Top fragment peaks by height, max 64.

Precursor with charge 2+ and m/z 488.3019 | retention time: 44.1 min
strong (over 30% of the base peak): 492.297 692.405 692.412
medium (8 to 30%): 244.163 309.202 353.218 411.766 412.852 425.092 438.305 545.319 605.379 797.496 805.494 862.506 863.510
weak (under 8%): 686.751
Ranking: {"LGLSLGLFR": "99%"}
Calculated mass: 974.5913 Da; Mass error: -2.1 ppm; Explained intensity: 47%; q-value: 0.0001; Neutral mass: 974.589 Da; Order not fixed by the main ion series: L1-G2, G6-R9
Marked peaks: 353.218 (b4-18), 492.297 (y4), 605.379 (y5), 692.412 (y6), 805.494 (y7)

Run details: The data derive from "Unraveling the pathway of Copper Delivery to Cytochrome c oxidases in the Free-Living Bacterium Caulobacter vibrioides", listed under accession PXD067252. Organism(s): Caulobacter vibrioides NA1000. The study examines how Caulobacter vibrioides delivers copper to its aa3-type and cbb3-type cytochrome c oxidases, including the roles of the FixI ATPase, the PccA chaperone, CtaG and the outer membrane receptor TccA. Label-free proteomics compared whole-cell proteomes of wild type and Cu-trafficking or oxidase mutants, and of cells grown aerobically or microaerobically in PYE medium. Recorded for this sample: strain: NA1000; material: whole cells. Cleavage enzyme: trypsin. Spectrometer: timsTOF Pro.